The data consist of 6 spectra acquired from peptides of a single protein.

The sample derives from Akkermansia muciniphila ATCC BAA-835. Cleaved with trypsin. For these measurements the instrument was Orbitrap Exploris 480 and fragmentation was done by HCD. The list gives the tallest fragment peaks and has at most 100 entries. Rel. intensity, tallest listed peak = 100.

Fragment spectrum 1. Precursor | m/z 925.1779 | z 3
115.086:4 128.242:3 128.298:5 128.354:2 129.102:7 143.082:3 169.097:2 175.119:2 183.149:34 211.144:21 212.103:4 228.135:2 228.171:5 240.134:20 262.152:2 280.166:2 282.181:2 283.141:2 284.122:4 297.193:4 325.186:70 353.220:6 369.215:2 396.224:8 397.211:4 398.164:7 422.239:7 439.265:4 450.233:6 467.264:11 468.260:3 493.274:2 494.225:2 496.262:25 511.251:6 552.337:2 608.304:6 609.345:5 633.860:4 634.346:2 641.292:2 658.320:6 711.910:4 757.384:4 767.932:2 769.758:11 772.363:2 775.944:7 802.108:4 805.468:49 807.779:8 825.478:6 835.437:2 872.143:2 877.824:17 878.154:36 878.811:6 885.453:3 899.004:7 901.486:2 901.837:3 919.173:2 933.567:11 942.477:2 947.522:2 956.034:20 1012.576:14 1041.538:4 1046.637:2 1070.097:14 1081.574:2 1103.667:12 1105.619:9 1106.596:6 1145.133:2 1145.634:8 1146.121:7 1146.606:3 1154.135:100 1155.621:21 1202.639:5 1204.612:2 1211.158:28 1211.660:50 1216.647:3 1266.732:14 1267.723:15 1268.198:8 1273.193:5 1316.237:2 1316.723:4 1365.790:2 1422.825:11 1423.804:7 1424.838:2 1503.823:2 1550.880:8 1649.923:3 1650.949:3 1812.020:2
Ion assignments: y(1) +R at 175.119 | y(2) +S at 262.152 | y(4) +PH at 496.262 | y(5) +L at 609.345 | y(7) +PV at 805.468 | y(8) +K at 933.567 | y(9) +L at 1046.637 | y(10) +G at 1103.667 | y(10)++ at 552.337 | y(11) +Y at 1266.732 | y(11)++ at 633.860 | y(12) +V at 1365.790 | y(13) +G at 1422.825 | y(13)++ at 711.910 | y(14) +Q at 1550.880 | y(14)++ at 775.944 | y(15) +V at 1649.923 | y(15)++ at 825.478 | y(16)++ +F at 899.004 | y(17)++ +N at 956.034 | y(18)++ +I at 1012.576 | y(19)++ +D at 1070.097 | y(20)++ +A at 1105.619 | y(21)++ +P at 1154.135 | y(22)++ +N at 1211.158 | y(24)++ +PI at 1316.237 | y(24)+++ at 877.824 | b(2) +AA at 143.082 | b(3) +P at 240.134 | b(4) +I at 353.220 | b(5) +N at 467.264 | y(17)-NH3++ at 947.522 | y(21)-H2O++ at 1145.133 | y(21)-NH3++ at 1145.634 | y(22)-NH3++ at 1202.639 | b(5)-NH3 at 450.233 | a(2) at 115.086 | a(5) at 439.265 | parent-H2O+++ at 919.173 | internal-AP at 169.097 | internal-PI-CO at 183.149 | internal-PI at 211.144 | internal-NP at 212.103 | internal-IN at 228.135 | internal-API at 282.181 | internal-NPA at 283.141 | internal-PAD at 284.122 | internal-PIN at 325.186 | internal-APIN at 396.224 | internal-PADI at 397.211 | internal-NPAD at 398.164 | internal-PINP at 422.239 | internal-PINPA at 493.274 | internal-PADIN at 511.251 | internal-PINPAD at 608.304 | internal-PADINF at 658.320 | y(24)+++ M+1 at 878.154 | y(22)++ M+1 at 1211.660
Ranking: {"AAPINPADINFVQGVYGLKPVLPHSR": "almost certain"}

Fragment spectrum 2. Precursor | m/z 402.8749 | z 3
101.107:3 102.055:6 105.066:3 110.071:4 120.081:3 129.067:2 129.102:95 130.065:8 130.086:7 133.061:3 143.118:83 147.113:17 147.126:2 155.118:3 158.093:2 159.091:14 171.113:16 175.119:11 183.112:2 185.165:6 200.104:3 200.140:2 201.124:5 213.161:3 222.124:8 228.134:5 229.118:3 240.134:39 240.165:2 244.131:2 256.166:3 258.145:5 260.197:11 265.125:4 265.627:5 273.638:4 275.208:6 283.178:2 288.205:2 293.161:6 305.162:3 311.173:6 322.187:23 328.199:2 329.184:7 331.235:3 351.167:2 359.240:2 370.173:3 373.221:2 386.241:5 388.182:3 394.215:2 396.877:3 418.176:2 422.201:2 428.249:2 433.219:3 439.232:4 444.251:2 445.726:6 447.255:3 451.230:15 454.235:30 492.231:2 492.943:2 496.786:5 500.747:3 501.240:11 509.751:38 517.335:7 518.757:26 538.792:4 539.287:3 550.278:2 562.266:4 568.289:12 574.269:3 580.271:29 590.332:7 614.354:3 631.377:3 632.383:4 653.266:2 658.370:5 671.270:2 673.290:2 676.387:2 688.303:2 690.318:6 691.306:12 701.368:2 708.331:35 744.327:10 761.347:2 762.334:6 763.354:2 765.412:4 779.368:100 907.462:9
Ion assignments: y(1) +R at 175.119 | y(2) +F at 322.187 | y(3) +E at 451.230 | y(4) +E at 580.271 | y(5) +Q at 708.331 | y(6) +A at 779.368 | y(7) +K at 907.462 | y(7)++ at 454.235 | y(8)++ +E at 518.757 | y(9)++ +V at 568.289 | b(2) +AV at 171.113 | b(4) +EK at 428.249 | y(1)-NH3 at 158.093 | y(2)-NH3 at 305.162 | y(3)-H2O at 433.219 | y(4)-H2O at 562.266 | y(5)-H2O at 690.318 | y(5)-NH3 at 691.306 | y(6)-NH3 at 762.334 | y(7)-NH3++ at 445.726 | y(8)-H2O++ at 509.751 | a(2) at 143.118 | internal-AQ at 200.104 | internal-KA at 200.140 | internal-VE-CO at 201.124 | internal-VE at 229.118 | internal-EK-H2O at 240.134 | internal-EK at 258.145 | internal-EKA-H2O at 311.173 | internal-KAQ at 328.199 | internal-EKA at 329.184 | immonium K at 101.107 | immonium E at 102.055 | immonium F at 120.081
Ranking: {"AVEKAQEEFR": "almost certain"}

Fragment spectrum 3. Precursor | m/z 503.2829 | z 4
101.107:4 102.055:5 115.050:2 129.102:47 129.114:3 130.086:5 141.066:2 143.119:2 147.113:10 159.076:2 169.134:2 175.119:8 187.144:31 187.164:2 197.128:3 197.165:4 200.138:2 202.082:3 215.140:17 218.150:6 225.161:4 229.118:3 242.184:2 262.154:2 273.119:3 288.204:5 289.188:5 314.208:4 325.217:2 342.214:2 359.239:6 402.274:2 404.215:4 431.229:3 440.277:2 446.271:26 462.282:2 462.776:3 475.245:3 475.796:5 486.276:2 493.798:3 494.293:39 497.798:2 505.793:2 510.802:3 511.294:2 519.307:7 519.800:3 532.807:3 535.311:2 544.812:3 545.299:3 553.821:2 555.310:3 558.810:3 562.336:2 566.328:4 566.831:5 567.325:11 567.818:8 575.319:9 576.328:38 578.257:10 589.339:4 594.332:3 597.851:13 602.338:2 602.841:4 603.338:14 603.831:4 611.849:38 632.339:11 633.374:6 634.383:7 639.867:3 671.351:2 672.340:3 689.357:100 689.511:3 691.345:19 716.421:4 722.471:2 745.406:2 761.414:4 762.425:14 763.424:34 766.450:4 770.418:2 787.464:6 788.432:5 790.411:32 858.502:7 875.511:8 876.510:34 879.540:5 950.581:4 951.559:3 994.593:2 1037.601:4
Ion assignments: y(1) +R at 175.119 | y(2) +L at 288.204 | y(3) +A at 359.239 | y(4) +S at 446.271 | y(5) +E at 575.319 | y(6) +G at 632.339 | y(7) +G at 689.357 | y(8) +V at 788.432 | b(2) +LD at 229.118 | b(7) at 766.450 | b(8) +L at 879.540 | b(8)++ at 440.277 | b(9) +A at 950.581 | b(9)++ at 475.796 | b(10) +S at 1037.601 | b(10)++ at 519.307 | b(11)++ +N at 576.328 | b(12)++ +A at 611.849 | y(3)-NH3 at 342.214 | y(7)-H2O at 671.351 | y(7)-NH3 at 672.340 | y(8)-H2O at 770.418 | b(10)-NH3++ at 510.802 | b(11)-H2O++ at 567.325 | b(11)-NH3++ at 567.818 | b(12)-H2O++ at 602.841 | b(12)-NH3++ at 603.338 | internal-ASN at 273.119 | immonium K at 101.107 | immonium E at 102.055 | immonium R at 129.114
Ranking: {"LDGKRPVLASNAVGGESALR": "almost certain"}

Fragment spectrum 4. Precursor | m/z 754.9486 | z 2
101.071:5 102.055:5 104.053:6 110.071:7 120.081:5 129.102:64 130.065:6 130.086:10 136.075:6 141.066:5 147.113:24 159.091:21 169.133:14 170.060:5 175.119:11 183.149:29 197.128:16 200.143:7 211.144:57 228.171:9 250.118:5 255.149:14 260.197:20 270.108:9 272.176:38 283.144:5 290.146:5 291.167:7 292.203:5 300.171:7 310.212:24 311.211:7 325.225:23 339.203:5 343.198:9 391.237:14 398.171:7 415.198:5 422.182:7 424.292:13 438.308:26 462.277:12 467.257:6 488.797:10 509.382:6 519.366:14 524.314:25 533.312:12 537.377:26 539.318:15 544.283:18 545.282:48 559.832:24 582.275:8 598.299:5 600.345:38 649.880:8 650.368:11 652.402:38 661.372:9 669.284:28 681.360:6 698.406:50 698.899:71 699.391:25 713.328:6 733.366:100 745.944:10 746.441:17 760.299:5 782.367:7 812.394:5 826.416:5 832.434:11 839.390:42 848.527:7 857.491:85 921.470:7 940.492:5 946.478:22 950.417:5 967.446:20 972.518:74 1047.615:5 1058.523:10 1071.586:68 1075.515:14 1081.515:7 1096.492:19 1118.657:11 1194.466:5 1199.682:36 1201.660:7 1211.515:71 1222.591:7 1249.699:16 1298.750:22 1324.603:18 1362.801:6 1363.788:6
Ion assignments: y(1) +K at 147.113 | y(2) +L at 260.197 | y(3) +M at 391.237 | y(4) +A at 462.277 | y(5) +A at 533.312 | y(6) +Q at 661.372 | y(8) +PV at 857.491 | y(9) +D at 972.518 | y(10) +V at 1071.586 | y(11) +K at 1199.682 | y(11)++ at 600.345 | y(12) +V at 1298.750 | y(12)++ at 649.880 | y(13)++ +P at 698.406 | b(2) +LP at 211.144 | b(3) +V at 310.212 | b(4) +K at 438.308 | b(5) +V at 537.377 | b(6) +D at 652.402 | b(8) +PV at 848.527 | b(9)++ +Q at 488.797 | b(10) +A at 1047.615 | b(10)++ at 524.314 | b(11) +A at 1118.657 | b(11)++ at 559.832 | b(12) +M at 1249.699 | y(1)-H2O at 129.102 | y(1)-NH3 at 130.086 | b(3)-H2O at 292.203 | b(5)-H2O at 519.366 | a(2) at 183.149 | a(5) at 509.382 | parent-H2O++ at 745.944 | parent-NH3++ at 746.441 | internal-PV-CO at 169.133 | internal-PV at 197.128 | internal-VK at 228.171 | internal-PVK at 325.225 | internal-KVD at 343.198 | internal-PVKV at 424.292 | internal-PVKVD at 539.318 | internal-PVQAAM at 598.299 | immonium Q at 101.071 | immonium M at 104.053
Ranking: {"LPVKVDPVQAAMLK": "almost certain"}
Probably mixed in: WLDEQGISYEDR (2+, m/z 755.85): y(1) at 175.119 | y(2) at 290.146 | b(2) at 300.171 | b(3) at 415.198 | y(5) at 669.284 | y(6) at 782.367 | y(7) at 839.390 | y(8) at 967.446 | y(9) at 1096.492 | y(10) at 1211.515 | y(11) at 1324.603

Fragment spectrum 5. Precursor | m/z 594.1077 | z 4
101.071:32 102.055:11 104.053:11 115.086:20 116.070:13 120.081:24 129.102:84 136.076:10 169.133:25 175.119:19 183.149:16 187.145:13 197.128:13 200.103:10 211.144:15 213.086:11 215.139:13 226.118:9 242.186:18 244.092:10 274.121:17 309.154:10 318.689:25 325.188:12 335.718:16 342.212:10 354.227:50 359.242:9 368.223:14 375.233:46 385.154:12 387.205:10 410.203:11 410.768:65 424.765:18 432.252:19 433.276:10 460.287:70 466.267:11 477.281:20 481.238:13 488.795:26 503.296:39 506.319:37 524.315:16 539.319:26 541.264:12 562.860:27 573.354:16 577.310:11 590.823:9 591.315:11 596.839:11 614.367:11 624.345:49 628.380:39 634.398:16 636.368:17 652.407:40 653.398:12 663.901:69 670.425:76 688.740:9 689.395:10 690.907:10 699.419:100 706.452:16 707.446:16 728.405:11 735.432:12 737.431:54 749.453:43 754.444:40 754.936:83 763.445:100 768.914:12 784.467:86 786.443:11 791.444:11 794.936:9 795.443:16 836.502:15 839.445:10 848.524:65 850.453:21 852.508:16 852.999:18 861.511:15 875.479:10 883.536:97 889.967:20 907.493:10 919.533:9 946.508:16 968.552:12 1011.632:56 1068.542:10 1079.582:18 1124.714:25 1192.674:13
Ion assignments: y(1) +R at 175.119 | y(3) +AL at 359.242 | y(4) +T at 460.287 | y(6) +PL at 670.425 | y(6)++ at 335.718 | y(7) +N at 784.467 | y(8) +V at 883.536 | y(9) +K at 1011.632 | y(9)++ at 506.319 | y(10) +L at 1124.714 | y(10)++ at 562.860 | y(11)++ +M at 628.380 | y(12)++ +A at 663.901 | y(13)++ +A at 699.419 | y(14)++ +Q at 763.445 | y(16)++ +PV at 861.511 | y(18)++ +VD at 968.552 | y(19)+++ +K at 688.740 | b(2) +LP at 211.144 | b(6) at 652.407 | b(7) +P at 749.453 | b(7)++ at 375.233 | b(8) +V at 848.524 | b(8)++ at 424.765 | b(9)++ +Q at 488.795 | b(10)++ +A at 524.315 | y(3)-NH3 at 342.212 | y(6)-NH3 at 653.398 | y(13)-NH3++ at 690.907 | y(14)-H2O++ at 754.444 | y(14)-NH3++ at 754.936 | y(16)-NH3++ at 852.999 | b(6)-H2O at 634.398 | b(14)-NH3++ at 737.431 | a(2) at 183.149 | internal-PV-CO at 169.133 | internal-LT-CO at 187.145 | internal-PV at 197.128 | internal-QA at 200.103 | internal-DP at 213.086 | internal-LT at 215.139 | internal-LK at 242.186 | internal-AAM at 274.121 | internal-PVQ at 325.188 | internal-AAML at 387.205 | internal-PVKVD at 539.319 | internal-PVKVDP at 636.368 | immonium Q at 101.071 | immonium M at 104.053
Ranking: {"LPVKVDPVQAAMLKVNPLTALR": "almost certain"}

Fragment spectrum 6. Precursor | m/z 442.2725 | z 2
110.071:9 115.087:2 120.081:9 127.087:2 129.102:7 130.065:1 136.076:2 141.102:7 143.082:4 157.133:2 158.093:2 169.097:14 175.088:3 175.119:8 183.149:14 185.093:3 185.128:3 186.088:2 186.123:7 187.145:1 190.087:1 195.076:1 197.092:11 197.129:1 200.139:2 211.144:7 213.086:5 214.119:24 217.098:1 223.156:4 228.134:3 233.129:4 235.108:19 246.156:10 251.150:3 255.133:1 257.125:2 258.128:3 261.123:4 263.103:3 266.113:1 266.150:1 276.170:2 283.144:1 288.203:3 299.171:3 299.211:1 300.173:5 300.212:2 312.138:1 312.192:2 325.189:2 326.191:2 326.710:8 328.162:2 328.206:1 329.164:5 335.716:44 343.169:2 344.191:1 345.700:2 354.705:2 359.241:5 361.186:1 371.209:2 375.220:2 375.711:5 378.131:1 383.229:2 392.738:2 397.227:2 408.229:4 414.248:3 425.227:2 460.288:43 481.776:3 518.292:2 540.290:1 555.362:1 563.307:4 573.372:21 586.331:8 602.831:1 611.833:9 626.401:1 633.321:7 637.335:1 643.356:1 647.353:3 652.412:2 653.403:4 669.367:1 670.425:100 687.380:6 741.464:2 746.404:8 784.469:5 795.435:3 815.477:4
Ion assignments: y(1) +R at 175.119 | y(2) +L at 288.203 | y(3) +A at 359.241 | y(4) +T at 460.288 | y(5) +L at 573.372 | y(6) +P at 670.425 | y(6)++ at 335.716 | y(7) +N at 784.469 | y(7)++ at 392.738 | b(2) +VN at 214.119 | y(1)-NH3 at 158.093 | y(5)-H2O at 555.362 | y(6)-H2O at 652.412 | y(6)-NH3 at 653.403 | y(6)-H2O++ at 326.710 | b(2)-NH3 at 197.092 | a(2) at 186.123 | internal-AL-CO at 157.133 | internal-PL-CO at 183.149 | internal-AL at 185.128 | internal-PL at 211.144 | internal-PLT at 312.192 | internal-NPL at 325.189 | internal-PLTA at 383.229
Ranking: {"VNPLTALR": "almost certain"}
Probably mixed in: DFDPAPYFKTPKDAR (4+, m/z 442.72): y(2) at 246.156 | b(2) at 263.103 | y(3) at 361.186 | b(3) at 378.131 | y(5) at 586.331 | y(6) at 687.380 | y(7) at 815.477

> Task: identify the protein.
enoyl-[acyl-carrier-protein] reductase (Amuc_1190, B2URD0).

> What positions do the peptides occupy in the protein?
AAPINPADINFVQGVYGLKPVLPHSR (41-66), LPVKVDPVQAAMLK (112-125), LPVKVDPVQAAMLKVNPLTALR (112-133), VNPLTALR (126-133), LDGKRPVLASNAVGGESALR (209-228), AVEKAQEEFR (313-322).

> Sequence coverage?
Residue count: 78 covered of 333 total (23%).